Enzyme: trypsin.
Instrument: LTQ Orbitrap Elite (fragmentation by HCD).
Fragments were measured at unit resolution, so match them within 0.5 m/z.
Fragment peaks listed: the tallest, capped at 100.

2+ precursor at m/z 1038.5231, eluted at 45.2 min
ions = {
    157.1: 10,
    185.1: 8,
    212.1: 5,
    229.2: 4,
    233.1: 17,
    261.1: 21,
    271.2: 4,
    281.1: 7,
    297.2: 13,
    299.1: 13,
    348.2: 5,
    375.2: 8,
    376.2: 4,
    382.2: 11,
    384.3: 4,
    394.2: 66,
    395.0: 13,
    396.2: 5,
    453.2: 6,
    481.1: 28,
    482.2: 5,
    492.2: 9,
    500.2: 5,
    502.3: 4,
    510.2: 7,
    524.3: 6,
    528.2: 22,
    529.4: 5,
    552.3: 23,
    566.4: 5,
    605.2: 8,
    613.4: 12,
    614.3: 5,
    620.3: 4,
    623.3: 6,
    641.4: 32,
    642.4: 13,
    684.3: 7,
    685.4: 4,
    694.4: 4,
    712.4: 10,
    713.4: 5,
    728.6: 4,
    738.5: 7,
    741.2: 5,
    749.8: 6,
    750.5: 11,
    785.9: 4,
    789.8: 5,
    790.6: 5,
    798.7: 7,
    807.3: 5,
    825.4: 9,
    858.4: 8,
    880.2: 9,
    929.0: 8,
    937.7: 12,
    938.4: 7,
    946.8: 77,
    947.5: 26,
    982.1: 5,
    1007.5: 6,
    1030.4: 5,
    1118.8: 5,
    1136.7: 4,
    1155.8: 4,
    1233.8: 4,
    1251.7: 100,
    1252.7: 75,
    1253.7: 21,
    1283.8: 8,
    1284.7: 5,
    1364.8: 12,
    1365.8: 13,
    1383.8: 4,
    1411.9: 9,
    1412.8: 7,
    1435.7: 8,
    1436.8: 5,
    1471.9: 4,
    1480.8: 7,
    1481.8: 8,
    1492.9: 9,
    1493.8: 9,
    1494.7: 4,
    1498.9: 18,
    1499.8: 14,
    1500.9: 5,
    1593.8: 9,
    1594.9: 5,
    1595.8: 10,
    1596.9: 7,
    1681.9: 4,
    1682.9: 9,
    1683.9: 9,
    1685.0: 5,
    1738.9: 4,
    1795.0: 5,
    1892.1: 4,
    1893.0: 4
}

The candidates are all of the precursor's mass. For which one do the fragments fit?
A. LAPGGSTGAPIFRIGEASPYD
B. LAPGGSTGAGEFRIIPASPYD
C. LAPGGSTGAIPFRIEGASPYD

Answer: C, LAPGGSTGAIPFRIEGASPYD.

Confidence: very high
Annotation: 297.2: y2; 394.2: y3; 481.1: y4; 552.3: y5; 1007.5: y9; 1251.7: y11; 1364.8: y12; 1435.7: y13; 1492.9: y14; 1593.8: y15; 1795.0: y18; 1892.1: y19; 946.8: y19^2+; 982.1: y20^2+; 185.1: b2; 641.4: b8; 712.4: b9; 825.4: b10; 1595.8: b17; 1682.9: b18; 1136.7: y10-H2O; 1233.8: y11-H2O; 937.7: y19-H2O^2+; 566.4: b7-H2O; 623.3: b8-H2O; 694.4: b9-H2O; 157.1: a2; 613.4: a8; 395.0: y3 iso1; 482.2: y4 iso1; 642.4: b8 iso1; 713.4: b9 iso1; 1252.7: y11 iso1; 1365.8: y12 iso1; 1436.8: y13 iso1; 1493.8: y14 iso1; 1594.9: y15 iso1; 1596.9: b17 iso1; 1683.9: b18 iso1; 1893.0: y19 iso1